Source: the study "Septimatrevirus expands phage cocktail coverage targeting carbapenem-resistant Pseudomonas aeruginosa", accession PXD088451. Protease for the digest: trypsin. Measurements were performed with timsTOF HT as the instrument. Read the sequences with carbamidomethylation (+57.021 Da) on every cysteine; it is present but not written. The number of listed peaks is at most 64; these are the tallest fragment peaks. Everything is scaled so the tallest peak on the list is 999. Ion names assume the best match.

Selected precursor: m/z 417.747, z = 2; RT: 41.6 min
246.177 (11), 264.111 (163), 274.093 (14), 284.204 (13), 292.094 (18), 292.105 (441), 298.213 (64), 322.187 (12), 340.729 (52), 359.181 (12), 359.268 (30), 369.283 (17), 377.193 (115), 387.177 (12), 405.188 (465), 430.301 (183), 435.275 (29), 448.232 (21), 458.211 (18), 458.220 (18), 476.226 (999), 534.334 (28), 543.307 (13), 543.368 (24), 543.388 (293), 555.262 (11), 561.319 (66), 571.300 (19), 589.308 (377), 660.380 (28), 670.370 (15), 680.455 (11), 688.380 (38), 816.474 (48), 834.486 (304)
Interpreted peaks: 476.23 = b5; 405.19 = b4; 292.11 = b3; 589.31 = b6; 834.49 = parent; 543.39 = y5; 430.30 = y4; 264.11 = a3; 377.19 = a4; 561.32 = a6; 298.21 = int IAL; 340.73 = y6^2; 688.38 = b7; 359.27 = y3; 435.28 = int HIAL; 660.38 = a7; 448.23 = a5; 571.30 = b6-H2O; 458.21 = b5-H2O; 670.37 = b7-H2O; 274.09 = b3-H2O; 387.18 = b4-H2O; 322.19 = int HIA; 680.46 = y6; 246.18 = y2
Candidate: GN[Ammonia-loss]HIALVK, 75%
Precursor neutral mass: 833.479 Da